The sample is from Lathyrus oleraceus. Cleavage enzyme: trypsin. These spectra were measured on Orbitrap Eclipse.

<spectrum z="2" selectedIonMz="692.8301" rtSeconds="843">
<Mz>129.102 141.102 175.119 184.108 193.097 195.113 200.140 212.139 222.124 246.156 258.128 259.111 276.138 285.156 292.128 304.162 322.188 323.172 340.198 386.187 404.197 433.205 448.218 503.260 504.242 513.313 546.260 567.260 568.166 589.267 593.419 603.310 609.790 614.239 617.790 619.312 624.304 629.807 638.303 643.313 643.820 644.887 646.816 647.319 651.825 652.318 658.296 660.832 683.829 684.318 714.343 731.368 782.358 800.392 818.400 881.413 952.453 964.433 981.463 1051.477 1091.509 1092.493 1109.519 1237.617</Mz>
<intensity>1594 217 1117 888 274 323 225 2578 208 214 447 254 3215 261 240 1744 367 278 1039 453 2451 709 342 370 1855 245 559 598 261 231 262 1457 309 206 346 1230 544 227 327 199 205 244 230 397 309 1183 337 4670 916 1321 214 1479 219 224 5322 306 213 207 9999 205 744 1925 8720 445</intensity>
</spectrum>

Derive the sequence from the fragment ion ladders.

The neutral mass of the precursor (m/z 692.8301, 2+) is 1383.646 Da.

y ions in order from the C-terminus, measured from water plus a proton (19.018):
y1 175.119: +156.101 = R
y2 304.162: +129.043 = E
y3 433.205: +129.043 = E
y4 504.242: +71.037 = A
y5 603.310: +99.068 = V
y6 731.368: +128.058 = Q
y7 818.400: +87.032 = S
y8 981.463: +163.063 = Y
y9 1109.519: +128.056 = Q
y10 1237.617: +128.098 = K
Step from the last y ion to MH+: 147.04 = M(+15.99)

b fragments, read from the N-terminus, starting with one proton (1.007):
b2 276.138: +275.131 = a mass that would fit F + Q, or K + M(+15.99)
b3 404.197: +128.059 = Q
b4 567.260: +163.063 = Y
b6 782.358: +215.098 = a mass that would fit N + T, or Q + S
b7 881.413: +99.055 = V
b8 952.453: +71.040 = A
Last b -> MH+ - H2O (whole peptide): 414.19 = an unread stretch

The matching peptide is M[Oxidation]KQYSQVAEER; 1383.645 Da is its calculated mass.

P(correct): 99%
Assigned peaks:
981.463: y(8)
1109.519: y(9)
818.400: y(7)
660.832: parent-CH4SO 2+
276.138: b(2)
212.139: b(2)-CH4SO
404.197: b(3)
1092.493: y(9)-NH3
504.242: y(4)
304.162: y(2)
731.368: y(6)
603.310: y(5)
684.318: parent-NH3 2+
619.312: y(10) 2+
175.119: y(1)
340.198: b(3)-CH4SO
683.829: parent-H2O 2+
1091.509: y(9)-H2O
433.205: y(3)
567.260: b(4)
546.260: y(9)-H2O 2+
386.187: b(3)-H2O
258.128: b(2)-H2O
1237.617: y(10)
503.260: b(4)-CH4SO
881.413: b(7)
259.111: b(2)-NH3
292.128: QY internal
800.392: y(7)-H2O
782.358: b(6)
714.343: y(6)-NH3
952.453: b(8)
964.433: y(8)-NH3